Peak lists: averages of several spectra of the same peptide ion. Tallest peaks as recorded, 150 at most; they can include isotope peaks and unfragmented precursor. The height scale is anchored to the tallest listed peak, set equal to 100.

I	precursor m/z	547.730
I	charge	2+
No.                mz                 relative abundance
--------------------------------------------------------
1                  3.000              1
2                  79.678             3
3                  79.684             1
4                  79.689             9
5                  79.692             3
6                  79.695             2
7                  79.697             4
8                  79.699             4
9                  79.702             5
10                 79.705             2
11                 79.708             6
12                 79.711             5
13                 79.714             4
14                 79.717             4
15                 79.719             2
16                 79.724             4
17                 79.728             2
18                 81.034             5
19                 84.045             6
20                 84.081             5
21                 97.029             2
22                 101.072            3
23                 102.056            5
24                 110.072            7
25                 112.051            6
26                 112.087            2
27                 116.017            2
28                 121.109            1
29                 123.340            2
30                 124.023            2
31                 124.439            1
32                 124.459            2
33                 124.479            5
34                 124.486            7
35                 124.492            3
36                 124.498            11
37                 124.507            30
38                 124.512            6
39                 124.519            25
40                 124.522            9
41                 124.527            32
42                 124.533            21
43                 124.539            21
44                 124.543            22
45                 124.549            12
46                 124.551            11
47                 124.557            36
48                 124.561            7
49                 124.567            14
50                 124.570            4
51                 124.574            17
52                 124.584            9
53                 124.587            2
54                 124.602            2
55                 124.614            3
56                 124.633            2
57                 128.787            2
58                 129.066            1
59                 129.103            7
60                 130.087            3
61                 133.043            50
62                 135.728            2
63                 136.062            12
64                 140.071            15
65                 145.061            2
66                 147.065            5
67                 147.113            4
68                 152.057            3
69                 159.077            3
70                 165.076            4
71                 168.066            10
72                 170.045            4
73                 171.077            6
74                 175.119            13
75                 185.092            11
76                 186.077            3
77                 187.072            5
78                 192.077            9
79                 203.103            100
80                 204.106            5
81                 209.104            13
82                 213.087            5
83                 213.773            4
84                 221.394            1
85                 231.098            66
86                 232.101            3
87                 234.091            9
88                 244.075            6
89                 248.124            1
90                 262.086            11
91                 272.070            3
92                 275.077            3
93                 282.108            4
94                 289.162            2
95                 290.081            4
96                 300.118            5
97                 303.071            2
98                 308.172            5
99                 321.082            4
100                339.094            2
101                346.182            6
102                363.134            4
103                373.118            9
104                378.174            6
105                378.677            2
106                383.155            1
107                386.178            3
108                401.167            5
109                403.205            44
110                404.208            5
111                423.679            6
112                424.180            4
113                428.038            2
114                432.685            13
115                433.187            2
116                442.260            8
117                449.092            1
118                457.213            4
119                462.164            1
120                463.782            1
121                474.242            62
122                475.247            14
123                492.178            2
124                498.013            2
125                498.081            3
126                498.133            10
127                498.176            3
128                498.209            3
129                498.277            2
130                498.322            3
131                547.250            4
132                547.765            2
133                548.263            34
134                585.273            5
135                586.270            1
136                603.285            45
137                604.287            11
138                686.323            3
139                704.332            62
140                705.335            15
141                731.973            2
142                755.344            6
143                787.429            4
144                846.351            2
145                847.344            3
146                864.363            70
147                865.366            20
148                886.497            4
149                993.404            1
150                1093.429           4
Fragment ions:
ion	m/z
y1	175.12
y2	289.16
y3	346.18
y4	403.21
y5	474.24
y6	603.29
y7	704.33
y8	864.36
y8++	432.69
y9	993.40
b2	231.10
b4	492.18
y4-NH3	386.18
y5-NH3	457.21
y6-H2O	585.27
y7-H2O	686.32
y8-H2O	846.35
y8-NH3	847.34
y8-H2O++	423.68
b2-H2O	213.09
b3-H2O	373.12
a2	203.10
a3	363.13
internal AG-CO	101.07
internal AG	129.07
internal C(+57.02)T-CO	234.09
internal C(+57.02)T-H2O	244.08
internal C(+57.02)T	262.09
internal EC(+57.02)-H2O	272.07
internal EC(+57.02)	290.08
internal C(+57.02)TEA	462.16
imm E-H2O	84.05
imm E	102.06
imm R-NH3	112.09
imm C(cam)	133.04
a2 iso1	204.11
b2 iso1	232.10
y4 iso1	404.21
y8-H2O++ iso1	424.18
y8++ iso1	433.19
y5 iso1	475.25
y6-H2O iso1	586.27
y6 iso1	604.29
y7 iso1	705.34
y8 iso1	865.37
Likeliest peptide: TEC(+57.02)TEAGGNR (99%)
Modified residues: carbamidomethylation on C3 | Protein: Mating pair stabilization protein TraN (traN, P24082) | Organism: Escherichia coli

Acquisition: The sample under study is from Escherichia coli. MS/MS fragmentation: HCD.